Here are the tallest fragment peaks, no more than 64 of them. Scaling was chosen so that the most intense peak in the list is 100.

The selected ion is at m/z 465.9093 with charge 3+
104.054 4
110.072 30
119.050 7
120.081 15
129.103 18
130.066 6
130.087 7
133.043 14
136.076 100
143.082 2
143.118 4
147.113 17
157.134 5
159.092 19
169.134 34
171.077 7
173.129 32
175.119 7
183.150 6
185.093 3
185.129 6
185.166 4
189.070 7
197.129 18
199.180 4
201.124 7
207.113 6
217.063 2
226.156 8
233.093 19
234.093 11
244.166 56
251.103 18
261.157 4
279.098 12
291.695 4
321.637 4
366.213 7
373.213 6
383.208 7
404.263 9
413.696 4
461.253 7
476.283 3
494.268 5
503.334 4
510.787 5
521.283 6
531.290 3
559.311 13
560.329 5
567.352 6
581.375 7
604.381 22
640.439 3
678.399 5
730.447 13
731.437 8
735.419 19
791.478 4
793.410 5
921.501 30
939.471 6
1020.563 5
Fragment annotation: Imm-M = 104.054, y1-H2O = 129.103, y1-NH3 = 130.087, Imm-Y = 136.076, y1 = 147.113, Imm-W = 159.092, a2 = 251.103, b2 = 279.098, y9+++ = 373.213, PVW internal = 383.208, y3 = 404.263, y7++ = 461.253, y4 = 503.334, y8++ = 510.787, y9++ = 559.311, y5 = 604.381, y6 = 735.419, y7 = 921.501, y8 = 1020.563
Leading candidate: YDPVWMTVTRK
P(correct): 99%
PTMs: none | Share of listed intensity explained: 43% | Source protein: DNA repair protein complementing XP-C cells (XPC, Q01831) | Location: 585-595 | Precursor neutral mass: 1394.706 Da

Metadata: The sample was sourced from Homo sapiens. The sample: material: cells; extract: HLA class I bound peptides (immunoprecipitation); fraction: SCX fraction 3. Peptide fragmentation: HCD.